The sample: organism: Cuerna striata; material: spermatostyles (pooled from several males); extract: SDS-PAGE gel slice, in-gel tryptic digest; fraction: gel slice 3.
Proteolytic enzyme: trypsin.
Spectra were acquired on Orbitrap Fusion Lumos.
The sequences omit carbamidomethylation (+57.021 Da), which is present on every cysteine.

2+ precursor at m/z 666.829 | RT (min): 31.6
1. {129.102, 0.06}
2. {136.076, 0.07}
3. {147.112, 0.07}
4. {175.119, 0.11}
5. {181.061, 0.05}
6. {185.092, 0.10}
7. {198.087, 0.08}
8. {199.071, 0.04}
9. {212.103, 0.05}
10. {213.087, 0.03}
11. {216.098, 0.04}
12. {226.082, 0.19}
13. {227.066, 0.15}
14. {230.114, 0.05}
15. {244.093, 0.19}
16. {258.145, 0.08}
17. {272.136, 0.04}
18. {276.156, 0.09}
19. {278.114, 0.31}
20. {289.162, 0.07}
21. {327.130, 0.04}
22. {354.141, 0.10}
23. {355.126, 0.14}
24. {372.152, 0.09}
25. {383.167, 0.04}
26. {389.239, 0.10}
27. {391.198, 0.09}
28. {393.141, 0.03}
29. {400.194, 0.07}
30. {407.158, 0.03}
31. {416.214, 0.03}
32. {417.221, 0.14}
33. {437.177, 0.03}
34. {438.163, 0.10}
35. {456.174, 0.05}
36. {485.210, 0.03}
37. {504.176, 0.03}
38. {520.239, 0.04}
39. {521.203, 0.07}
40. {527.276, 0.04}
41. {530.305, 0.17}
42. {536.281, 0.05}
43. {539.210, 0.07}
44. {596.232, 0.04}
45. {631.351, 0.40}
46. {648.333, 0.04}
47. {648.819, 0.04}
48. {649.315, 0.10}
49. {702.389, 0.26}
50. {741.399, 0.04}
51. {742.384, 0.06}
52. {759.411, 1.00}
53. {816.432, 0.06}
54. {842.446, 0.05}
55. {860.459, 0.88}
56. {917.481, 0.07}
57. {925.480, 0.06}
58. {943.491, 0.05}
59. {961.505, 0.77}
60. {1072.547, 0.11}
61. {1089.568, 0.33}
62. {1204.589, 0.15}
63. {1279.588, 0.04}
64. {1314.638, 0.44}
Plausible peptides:
* QDQTTGATLQNR [firm]
PTMs: none
Formula: C52H89N19O22
Calculated monoisotopic mass: 1331.6430 Da
Backbone bonds with an ion: 11 of 11
Protein match: V-type proton ATPase subunit E (g.12330, A0A1B6G9R7)
Neutral mass: 1331.643 Da
Order taken from the database: none
Labelled peaks:
  175.119 y1
  289.162 y2
  417.221 y3
  530.305 y4
  631.351 y5
  702.389 y6
  759.411 y7
  860.459 y8
  961.505 y9
  1089.568 y10
  1204.589 y11
  244.093 b2
  372.152 b3
  272.136 y2-NH3
  400.194 y3-NH3
  741.399 y7-H2O
  742.384 y7-NH3
  842.446 y8-H2O
  943.491 y9-H2O
  1072.547 y10-NH3
  536.281 y10-H2O++
  226.082 b2-H2O
  227.066 b2-NH3
  354.141 b3-H2O
  355.126 b3-NH3
  456.174 b4-NH3
  216.098 a2
  212.103 QT-H2O internal
  230.114 QT internal